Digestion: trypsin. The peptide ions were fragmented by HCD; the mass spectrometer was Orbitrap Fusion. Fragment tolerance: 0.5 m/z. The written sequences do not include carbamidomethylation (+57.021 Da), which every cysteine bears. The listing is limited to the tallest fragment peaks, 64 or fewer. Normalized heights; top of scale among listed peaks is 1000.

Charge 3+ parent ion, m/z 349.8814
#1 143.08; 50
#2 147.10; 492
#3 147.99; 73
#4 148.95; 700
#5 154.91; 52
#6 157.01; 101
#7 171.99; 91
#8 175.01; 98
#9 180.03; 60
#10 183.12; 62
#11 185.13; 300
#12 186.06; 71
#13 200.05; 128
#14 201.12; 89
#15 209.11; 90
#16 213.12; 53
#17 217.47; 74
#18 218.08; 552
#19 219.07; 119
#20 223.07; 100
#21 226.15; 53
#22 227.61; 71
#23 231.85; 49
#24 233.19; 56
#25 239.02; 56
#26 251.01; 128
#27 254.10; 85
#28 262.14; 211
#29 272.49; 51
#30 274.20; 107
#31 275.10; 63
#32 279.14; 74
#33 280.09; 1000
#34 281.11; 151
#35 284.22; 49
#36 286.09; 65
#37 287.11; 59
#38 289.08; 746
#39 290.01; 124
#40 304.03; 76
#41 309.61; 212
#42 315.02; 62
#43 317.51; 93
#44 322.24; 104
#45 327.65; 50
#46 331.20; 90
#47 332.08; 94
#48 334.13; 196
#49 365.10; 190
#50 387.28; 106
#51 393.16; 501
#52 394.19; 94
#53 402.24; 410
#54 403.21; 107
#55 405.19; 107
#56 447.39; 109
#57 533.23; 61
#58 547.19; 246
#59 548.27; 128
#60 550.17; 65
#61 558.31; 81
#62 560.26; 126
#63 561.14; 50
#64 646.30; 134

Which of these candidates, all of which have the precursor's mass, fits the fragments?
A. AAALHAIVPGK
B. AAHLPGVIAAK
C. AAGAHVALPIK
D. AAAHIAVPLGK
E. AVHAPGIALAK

B
The b and y ions that match come to 4 for A, 12 for B, 5 for C, 3 for D and 9 for E.

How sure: 99%
Annotated peaks:
- 143.08: b2
- 147.10: y1
- 200.05: y2-H2O
- 218.08: y2
- 251.01: y5^2
- 274.20: b6^2
- 280.09: b3
- 289.08: y3
- 393.16: b4
- 394.19: b4+i
- 402.24: y4
- 403.21: y4+i
- 547.19: b6
- 558.31: y6
- 646.30: b7